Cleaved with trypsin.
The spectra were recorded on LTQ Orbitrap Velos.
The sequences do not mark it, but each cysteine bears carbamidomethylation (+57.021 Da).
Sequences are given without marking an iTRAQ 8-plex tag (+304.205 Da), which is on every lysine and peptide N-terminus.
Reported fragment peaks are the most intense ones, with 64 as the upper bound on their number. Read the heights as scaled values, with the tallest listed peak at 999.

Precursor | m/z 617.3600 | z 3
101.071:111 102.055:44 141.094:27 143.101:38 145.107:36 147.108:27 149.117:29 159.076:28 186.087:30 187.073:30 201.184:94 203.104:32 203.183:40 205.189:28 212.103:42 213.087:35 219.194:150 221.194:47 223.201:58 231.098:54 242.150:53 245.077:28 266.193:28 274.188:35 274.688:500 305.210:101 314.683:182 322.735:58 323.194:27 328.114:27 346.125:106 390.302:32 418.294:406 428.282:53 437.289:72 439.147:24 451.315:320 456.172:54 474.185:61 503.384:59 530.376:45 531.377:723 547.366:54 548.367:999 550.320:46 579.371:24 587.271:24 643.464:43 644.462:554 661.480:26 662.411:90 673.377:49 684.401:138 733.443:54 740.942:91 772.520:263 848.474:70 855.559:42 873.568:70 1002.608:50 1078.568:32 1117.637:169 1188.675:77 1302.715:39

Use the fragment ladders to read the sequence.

At charge 3+, a precursor m/z of 617.3600 gives a neutral mass of 1849.058 Da.

y series (read from the C-terminus; start 19.018, water plus a proton):
y1 451.315: +432.297 = K(+304.21)
y2 548.367: +97.052 = P
y3 662.411: +114.044 = N
y4 733.443: +71.032 = A
y5 848.474: +115.031 = D
y7 1078.568: +230.094 = a gap that could be E + T, or M + V
Subtracting the last y ion from MH+: 771.50 = residues not identified by this step

Start at 1.007 (a proton) and follow the b series from the N-terminus:
b1 418.294: +417.287 = L/I with the terminal +304.21
b2 531.377: +113.083 = L/I
b3 644.462: +113.085 = L/I
b4 772.520: +128.058 = Q
b5 873.568: +101.048 = T
b6 1002.608: +129.040 = a gap consistent with E
b7 1117.637: +115.029 = D
b8 1188.675: +71.038 = A
b9 1302.715: +114.040 = N
Difference between MH+ less water and the last b ion: 529.34 = a gap that could be K(+304.21) + P

Sequence with mass gaps: LLLQT{129.040}DANPK. Each L may be isoleucine.

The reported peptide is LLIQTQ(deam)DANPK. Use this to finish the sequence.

129.040: Q(deam), 129.043 by calculation
The whole peptide comes to 1849.077 Da, against 1849.058 measured.

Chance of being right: 0.99
Labelled peaks:
- Q immonium, 101.071
- int. AN, 186.087
- int. NP, 212.103
- int. TQ(deam)-H2O, 213.087
- int. TQ(deam), 231.098
- int. IQ, 242.150
- int. Q(deam)D, 245.077
- y2^2, 274.688
- intact tag, 305.210
- y3-NH3^2, 323.194
- int. TQ(deam)D-H2O, 328.114
- int. TQ(deam)D, 346.125
- a1, 390.302
- b1, 418.294
- y1, 451.315
- a2, 503.384
- b2, 531.377
- y2, 548.367
- b3, 644.462
- y3, 662.411
- y4, 733.443
- b4, 772.520
- y5, 848.474
- b5-H2O, 855.559
- b5, 873.568
- b6, 1002.608
- y7, 1078.568
- b7, 1117.637
- b8, 1188.675
- b9, 1302.715